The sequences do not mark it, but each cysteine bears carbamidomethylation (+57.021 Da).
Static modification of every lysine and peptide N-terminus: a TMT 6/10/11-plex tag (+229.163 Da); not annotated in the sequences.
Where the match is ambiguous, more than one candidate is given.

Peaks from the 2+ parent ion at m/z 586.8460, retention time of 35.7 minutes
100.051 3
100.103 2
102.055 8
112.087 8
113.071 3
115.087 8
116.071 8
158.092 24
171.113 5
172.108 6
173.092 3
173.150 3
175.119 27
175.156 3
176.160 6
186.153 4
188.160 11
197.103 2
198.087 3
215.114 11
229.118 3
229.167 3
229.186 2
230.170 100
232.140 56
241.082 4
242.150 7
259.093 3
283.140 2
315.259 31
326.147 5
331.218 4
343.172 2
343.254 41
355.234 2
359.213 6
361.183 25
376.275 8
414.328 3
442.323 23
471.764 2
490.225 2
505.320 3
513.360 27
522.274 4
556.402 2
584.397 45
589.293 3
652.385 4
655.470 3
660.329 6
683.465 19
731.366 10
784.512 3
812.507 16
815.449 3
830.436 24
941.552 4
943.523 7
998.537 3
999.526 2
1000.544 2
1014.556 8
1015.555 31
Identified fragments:
ion	m/z
y1 +R	175.12
y2 +G	232.14
y3 +E	361.18
y4 +E	490.23
y5 +V	589.29
y6 +A	660.33
y7 +A	731.37
y8 +V	830.44
b1 +I	343.25
b2 +V	442.32
b3 +A	513.36
b4 +A	584.40
b5 +V	683.47
b6 +E	812.51
b7 +E	941.55
y1-17	158.09
y2-17	215.11
y3-18	343.17
a1	315.26
a2	414.33
a4	556.40
a5	655.47
a6	784.51
VA internal	171.11
VE internal	229.12
EE-18 internal	241.08
VAA internal	242.15
EE internal	259.09
E immonium	102.06
R-17 immonium	112.09
intact tag	230.17
Best candidate: IVAAVEEGR
Reliability: 99%
Modifications: only the fixed ones
Calculated mass: 1171.6764 Da
Bond coverage: 8 of 8
Measured neutral mass: 1171.677 Da
Termini: one end was not made by the enzyme

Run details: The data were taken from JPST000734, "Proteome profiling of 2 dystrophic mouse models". The sample was prepared from Mus musculus. Sample details: strain: C57BL/6 background; material: tibialis anterior muscle; health: mixed: healthy and Duchenne muscular dystrophy models; multiplexed genotypes: wild type, mdx, mdx52 (3 mice each); fraction: IEF fraction 51. Proteolysis: trypsin. Spectra were acquired by HCD fragmentation; the instrument was Q Exactive.